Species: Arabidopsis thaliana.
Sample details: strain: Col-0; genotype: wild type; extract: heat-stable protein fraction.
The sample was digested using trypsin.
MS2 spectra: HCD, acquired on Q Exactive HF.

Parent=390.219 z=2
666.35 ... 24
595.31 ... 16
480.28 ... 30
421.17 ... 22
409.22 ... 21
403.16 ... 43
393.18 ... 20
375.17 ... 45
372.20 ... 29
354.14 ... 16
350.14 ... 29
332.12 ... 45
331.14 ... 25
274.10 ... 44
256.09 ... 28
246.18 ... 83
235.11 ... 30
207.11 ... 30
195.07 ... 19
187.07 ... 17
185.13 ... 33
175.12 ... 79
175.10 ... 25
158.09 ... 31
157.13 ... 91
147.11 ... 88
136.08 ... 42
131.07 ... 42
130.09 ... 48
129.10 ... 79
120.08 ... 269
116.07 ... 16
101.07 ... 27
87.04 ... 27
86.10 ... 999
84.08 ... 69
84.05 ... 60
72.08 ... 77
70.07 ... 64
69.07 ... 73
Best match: IADSFVK
Match confidence: good, 95%
Other possibilities: nothing close
Modifications: none
Bond coverage: 5 of 6
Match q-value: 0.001
Order taken from the database: S4-F5
Identified fragments:
y1 147.11
y2 246.18
y4 480.28
y5 595.31
y6 666.35
b2 185.13
y1-H2O 129.10
y1-NH3 130.09
a2 157.13
int AD 187.07
int SF-CO 207.11
int SF 235.11
int ADS-H2O 256.09
int ADS 274.10
int DSF-H2O 332.12
int DSF 350.14
immonium V 72.08
immonium K-NH3 84.08
immonium L/I 86.10
immonium F 120.08